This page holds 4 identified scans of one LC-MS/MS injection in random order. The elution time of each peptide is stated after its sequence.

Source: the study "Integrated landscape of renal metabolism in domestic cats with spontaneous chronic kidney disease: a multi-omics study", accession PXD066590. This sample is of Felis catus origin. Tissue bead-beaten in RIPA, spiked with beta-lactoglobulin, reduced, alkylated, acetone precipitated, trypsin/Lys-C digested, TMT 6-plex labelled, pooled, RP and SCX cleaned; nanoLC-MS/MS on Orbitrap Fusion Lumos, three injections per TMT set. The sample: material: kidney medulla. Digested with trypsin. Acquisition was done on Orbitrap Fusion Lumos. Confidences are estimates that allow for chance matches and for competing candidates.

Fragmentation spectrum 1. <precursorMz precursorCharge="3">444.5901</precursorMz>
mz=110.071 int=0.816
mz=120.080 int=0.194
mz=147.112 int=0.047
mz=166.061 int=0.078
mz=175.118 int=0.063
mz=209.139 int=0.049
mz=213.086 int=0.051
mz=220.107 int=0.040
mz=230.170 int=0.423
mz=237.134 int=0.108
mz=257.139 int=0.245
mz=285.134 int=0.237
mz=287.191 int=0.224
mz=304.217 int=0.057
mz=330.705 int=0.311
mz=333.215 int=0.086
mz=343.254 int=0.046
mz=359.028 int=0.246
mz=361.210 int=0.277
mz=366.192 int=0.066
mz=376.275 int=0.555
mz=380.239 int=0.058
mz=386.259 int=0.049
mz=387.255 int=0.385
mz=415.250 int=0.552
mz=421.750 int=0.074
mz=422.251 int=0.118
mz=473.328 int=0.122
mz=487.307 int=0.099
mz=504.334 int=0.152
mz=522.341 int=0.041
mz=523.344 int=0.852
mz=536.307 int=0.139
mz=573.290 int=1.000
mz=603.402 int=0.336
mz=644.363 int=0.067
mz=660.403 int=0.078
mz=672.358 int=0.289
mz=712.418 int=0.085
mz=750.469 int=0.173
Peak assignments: 376.275 y(1) +K[TMT6plex], 523.344 y(2) +F, 660.403 y(3) +H, 330.705 y(3) 2+, 380.239 y(4) 2+ +V, 361.210 b(1) +[TMT6plex]-M, 573.290 b(3) +PD, 672.358 b(4) +V, 333.215 a(1), 644.363 a(4), 209.139 internal VH-CO, 213.086 internal PD, 237.134 internal VH, 257.139 internal HF-CO, 285.134 internal HF, 110.071 immonium H, 120.080 immonium F, 230.170 whole tag
Possible peptides:
1) [TMT6plex]-MPDVHFK[TMT6plex] | 99%
Recorded at 60.7 min

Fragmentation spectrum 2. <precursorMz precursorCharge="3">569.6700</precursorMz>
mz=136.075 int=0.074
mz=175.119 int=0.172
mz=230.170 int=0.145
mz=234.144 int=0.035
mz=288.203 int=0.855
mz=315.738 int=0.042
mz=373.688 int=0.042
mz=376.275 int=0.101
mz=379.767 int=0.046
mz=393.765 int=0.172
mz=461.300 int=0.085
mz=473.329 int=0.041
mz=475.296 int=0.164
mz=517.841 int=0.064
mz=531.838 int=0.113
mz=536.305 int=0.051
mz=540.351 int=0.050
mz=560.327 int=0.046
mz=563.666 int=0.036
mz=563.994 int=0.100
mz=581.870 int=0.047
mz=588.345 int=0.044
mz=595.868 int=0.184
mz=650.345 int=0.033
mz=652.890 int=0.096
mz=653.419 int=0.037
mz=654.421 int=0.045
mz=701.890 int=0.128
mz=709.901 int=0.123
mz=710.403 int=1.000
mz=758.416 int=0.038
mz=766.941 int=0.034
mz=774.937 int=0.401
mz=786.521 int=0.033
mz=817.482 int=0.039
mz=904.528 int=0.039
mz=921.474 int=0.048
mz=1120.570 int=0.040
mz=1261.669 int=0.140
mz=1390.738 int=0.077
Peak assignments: 175.119 y(1) +R, 288.203 y(2) +I, 758.416 y(6), 921.474 y(7) +Y, 1120.570 y(9) +AQ, 786.521 b(3) +[TMT6plex]-K[TMT6plex]AQ, 393.765 b(3) 2+, 475.296 b(4) 2+ +Y, 531.838 b(5) 2+ +L, 595.868 b(6) 2+ +Q, 652.890 b(7) 2+ +N, 710.403 b(8) 2+ +D, 766.941 b(9) 2+ +I, 701.890 b(8)-NH3 2+, 563.666 precursor-H2O 3+, 563.994 precursor-NH3 3+, 136.075 immonium Y, 230.170 whole tag
Possible peptides:
1) [TMT6plex]-K[TMT6plex]AQYLQNDIR | 99%
Recorded at 29.8 min

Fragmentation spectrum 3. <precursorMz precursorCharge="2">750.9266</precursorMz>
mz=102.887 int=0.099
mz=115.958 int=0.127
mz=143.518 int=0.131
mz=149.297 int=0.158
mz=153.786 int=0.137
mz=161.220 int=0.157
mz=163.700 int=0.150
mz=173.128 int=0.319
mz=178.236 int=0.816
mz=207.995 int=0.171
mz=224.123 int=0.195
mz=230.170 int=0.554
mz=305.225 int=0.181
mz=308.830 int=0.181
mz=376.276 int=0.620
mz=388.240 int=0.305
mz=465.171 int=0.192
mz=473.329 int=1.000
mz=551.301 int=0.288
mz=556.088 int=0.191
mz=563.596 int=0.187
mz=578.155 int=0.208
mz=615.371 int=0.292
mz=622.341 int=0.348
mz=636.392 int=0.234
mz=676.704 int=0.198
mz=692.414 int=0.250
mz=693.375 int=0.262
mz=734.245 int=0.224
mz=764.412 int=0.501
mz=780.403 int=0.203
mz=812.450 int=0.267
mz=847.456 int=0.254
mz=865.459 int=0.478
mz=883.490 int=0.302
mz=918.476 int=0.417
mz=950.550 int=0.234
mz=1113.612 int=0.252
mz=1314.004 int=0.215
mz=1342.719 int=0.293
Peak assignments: 376.276 y(1) +K[TMT6plex], 473.329 y(2) +P, 636.392 y(3) +Y, 950.550 y(7), 1113.612 y(8) +Y, 388.240 b(2) +[TMT6plex]-SA, 551.301 b(3) +Y, 622.341 b(4) +A, 693.375 b(5) +A, 764.412 b(6) +A, 865.459 b(7) +T, 847.456 b(7)-H2O, 230.170 whole tag
Possible peptides:
1) [TMT6plex]-SAYAAATYPK[TMT6plex] | 99%
Recorded at 37.0 min

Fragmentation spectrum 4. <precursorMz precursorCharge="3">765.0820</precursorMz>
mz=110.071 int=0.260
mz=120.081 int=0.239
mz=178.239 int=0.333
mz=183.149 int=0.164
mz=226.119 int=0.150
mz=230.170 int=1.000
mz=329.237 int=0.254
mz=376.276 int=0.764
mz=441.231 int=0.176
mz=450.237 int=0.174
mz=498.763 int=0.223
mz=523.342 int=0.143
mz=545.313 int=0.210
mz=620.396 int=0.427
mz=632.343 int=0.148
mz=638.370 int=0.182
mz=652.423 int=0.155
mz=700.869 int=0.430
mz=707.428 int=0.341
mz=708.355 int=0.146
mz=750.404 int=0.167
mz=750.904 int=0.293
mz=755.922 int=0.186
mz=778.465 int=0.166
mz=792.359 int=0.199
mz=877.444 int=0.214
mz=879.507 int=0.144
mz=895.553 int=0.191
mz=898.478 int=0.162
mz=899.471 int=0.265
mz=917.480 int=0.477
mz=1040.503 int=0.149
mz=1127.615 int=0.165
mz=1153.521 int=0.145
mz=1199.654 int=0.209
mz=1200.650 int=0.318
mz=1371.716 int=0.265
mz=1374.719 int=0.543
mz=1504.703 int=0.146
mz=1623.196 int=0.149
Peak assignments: 376.276 y(1) +K[TMT6plex], 523.342 y(2) +F, 620.396 y(3) +P, 707.428 y(4) +S, 778.465 y(5) +A, 879.507 y(6) +T, 545.313 b(3) +[TMT6plex]-SLD, 632.343 b(4) +S, 917.480 b(7) +PTS, 1127.615 b(9) +PL, 899.471 b(7)-H2O, 120.081 immonium F, 230.170 whole tag
Possible peptides:
1) [TMT6plex]-SLDSPTSPLASETASPFK[TMT6plex] | 99%
Recorded at 118.4 min